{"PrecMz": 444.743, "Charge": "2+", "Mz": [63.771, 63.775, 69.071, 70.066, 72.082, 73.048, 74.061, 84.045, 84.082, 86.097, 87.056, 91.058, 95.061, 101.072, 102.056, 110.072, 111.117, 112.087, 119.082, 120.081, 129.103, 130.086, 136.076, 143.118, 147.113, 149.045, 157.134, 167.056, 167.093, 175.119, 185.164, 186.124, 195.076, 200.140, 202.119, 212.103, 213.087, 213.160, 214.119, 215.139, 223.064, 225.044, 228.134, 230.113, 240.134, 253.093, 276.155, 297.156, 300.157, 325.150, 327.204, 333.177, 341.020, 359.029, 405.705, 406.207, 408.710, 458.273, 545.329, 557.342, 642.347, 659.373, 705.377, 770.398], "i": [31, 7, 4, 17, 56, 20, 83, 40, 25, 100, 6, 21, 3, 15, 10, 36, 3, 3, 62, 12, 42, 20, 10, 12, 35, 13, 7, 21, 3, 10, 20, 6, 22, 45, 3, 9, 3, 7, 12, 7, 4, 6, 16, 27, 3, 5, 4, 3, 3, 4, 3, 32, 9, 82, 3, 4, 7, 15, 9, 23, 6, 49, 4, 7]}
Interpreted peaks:
- y(1)+, 147.113
- y(2)+, 276.155
- y(3)+, 333.177
- y(5)+, 545.329
- y(6)+, 659.373
- b(2)+, 230.113
- y(1)-H2O+, 129.103
- y(1)-NH3+, 130.086
- y(6)-NH3+, 642.347
- y(7)-NH3+, 770.398
- b(2)-H2O+, 212.103
- b(2)-NH3+, 213.087
- a(1)+, 74.061
- a(2)+, 202.119
- internal-LGE, 300.157
- internal-NVL, 327.204
- immonium V, 72.082
- immonium E-H2O, 84.045
- immonium K-NH3, 84.082
- immonium L/I, 86.097
- immonium N, 87.056
- immonium Q, 101.072
- immonium E, 102.056
Leading candidate: TQNVLGEK [99%]
PTMs: none
Molecular formula: C37H65N11O14
Intensity explained: 49%
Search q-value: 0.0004
Protein: Small ribosomal subunit protein uS3 (Rps3, P62908)
Location: 55-62
Organism: Mus musculus
Measured neutral mass: 887.471 Da

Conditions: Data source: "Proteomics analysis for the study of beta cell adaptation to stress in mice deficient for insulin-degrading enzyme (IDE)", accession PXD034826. The sample originates from Mus musculus. Experimental condition: strain: NOD; material: pancreatic islets. Digestion protease: trypsin. Mass spectrometer: timsTOF. Charge deconvolution was applied to those fragments whose charge was readable.